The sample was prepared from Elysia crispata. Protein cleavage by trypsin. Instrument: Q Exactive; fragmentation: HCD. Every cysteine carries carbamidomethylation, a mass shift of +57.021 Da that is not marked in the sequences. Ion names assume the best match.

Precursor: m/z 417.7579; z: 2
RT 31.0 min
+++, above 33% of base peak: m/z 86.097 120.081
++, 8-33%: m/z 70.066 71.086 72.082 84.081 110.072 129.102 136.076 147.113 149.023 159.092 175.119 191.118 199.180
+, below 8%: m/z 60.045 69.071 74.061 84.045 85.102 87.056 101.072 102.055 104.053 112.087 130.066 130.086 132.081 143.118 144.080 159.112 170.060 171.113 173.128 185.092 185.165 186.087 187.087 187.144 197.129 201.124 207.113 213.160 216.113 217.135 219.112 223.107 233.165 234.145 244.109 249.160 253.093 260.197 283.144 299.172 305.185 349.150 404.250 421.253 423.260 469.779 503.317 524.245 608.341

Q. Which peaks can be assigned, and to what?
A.
147.113 y1 +K
234.145 y2 +S
305.185 y3 +A
404.250 y4 +V
503.317 y5 +V
219.112 b2 +AF
129.102 y1-H2O
130.086 y1-NH3
191.118 a2
143.118 internal VA-CO
171.113 internal VA
185.165 internal LV-CO
213.160 internal LV
60.045 imm S
72.082 imm V
84.081 imm K-NH3
86.097 imm L/I
120.081 imm F

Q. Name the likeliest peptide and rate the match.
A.
1) AFLVVASK | 98%